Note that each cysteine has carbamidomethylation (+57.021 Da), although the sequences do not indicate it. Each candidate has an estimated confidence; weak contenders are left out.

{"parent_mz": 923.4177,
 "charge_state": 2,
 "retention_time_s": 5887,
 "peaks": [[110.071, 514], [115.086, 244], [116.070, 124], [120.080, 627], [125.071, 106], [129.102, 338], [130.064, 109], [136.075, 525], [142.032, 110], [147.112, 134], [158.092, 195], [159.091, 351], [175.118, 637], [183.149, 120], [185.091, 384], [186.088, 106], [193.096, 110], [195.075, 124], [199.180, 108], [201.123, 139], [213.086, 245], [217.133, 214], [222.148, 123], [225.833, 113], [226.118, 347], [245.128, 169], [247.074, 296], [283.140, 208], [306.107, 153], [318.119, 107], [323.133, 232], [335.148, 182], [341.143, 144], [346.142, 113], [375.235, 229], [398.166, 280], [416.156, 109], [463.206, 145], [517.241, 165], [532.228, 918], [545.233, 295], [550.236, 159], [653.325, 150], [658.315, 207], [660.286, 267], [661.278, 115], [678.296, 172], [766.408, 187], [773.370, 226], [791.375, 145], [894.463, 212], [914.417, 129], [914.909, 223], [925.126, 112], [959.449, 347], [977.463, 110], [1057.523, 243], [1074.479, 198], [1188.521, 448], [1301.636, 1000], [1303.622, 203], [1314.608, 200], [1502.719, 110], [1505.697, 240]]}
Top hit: not identified
Precursor neutral mass: 1844.821 Da

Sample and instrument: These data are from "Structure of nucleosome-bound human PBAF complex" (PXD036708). Species: Homo sapiens. Sample conditions: strain: Expi293F; material: purified recombinant PBAF complex bound to acetylated nucleosome; treatment: DSS cross-linking with ADP-BeF3. Digestion: trypsin. Mass spectrometer Q Exactive, fragmentation HCD.